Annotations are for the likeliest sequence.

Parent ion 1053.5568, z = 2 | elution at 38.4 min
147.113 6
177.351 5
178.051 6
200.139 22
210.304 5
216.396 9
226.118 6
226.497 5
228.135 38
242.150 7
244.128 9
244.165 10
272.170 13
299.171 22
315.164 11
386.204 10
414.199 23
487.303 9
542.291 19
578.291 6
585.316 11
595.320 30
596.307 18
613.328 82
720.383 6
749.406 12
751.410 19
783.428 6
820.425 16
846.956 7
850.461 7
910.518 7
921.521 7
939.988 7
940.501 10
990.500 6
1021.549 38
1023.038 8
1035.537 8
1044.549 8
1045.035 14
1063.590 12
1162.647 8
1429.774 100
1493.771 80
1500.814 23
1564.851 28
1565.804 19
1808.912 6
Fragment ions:
200.139  a2
228.135  b2
242.150  VAA internal
244.128  DK internal
272.170  y2
299.171  b3
315.164  ADK internal
386.204  a4
414.199  b4
487.303  y4
542.291  b5
595.320  b6-H2O
596.307  b6-NH3
613.328  b6
751.410  y6
846.956  y16²⁺
850.461  y7
921.521  y8
939.988  y18²⁺
1021.549  parent-CH4SO²⁺
1044.549  parent-H2O²⁺
1045.035  parent-NH3²⁺
1063.590  y10
1162.647  y11
1429.774  y14-CH4SO
1493.771  y14
1500.814  y15-CH4SO
Putative peptide: NLADKAPSM[Oxidation]VAAAVTYSKPR
Confidence: 99%
Alternative assignments: none in contention
Formula: C91H152N26O29S
Cleavages seen: 12 of 19
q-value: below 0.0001
Protein match: ATP synthase F(0) complex subunit g, mitochondrial (Atp5mg, Q6PDU7)
Residues: 7-26
Organism: Rattus norvegicus
Observed mass: 2105.099 Da
Stretches of unproven order: N1-L2, P7-M9, T15-Y16, S17-K18, P19-R20

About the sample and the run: Sampled organism(s): Rattus norvegicus. Study of how hyperglycemia affects heart sensitivity to ischemia-reperfusion. Isolated rat hearts were perfused ex vivo with normoglycemic or hyperglycemic Krebs-Henseleit buffer and submitted to ischemia-reperfusion, and cardiac mitochondria were analysed by label-free shotgun proteomics. Sample conditions: material: cardiac mitochondria; treatment: ex vivo ischemia-reperfusion; medium: hyperglycemic Krebs-Henseleit buffer. Digest: trypsin. The peptides were measured on Q Exactive HF.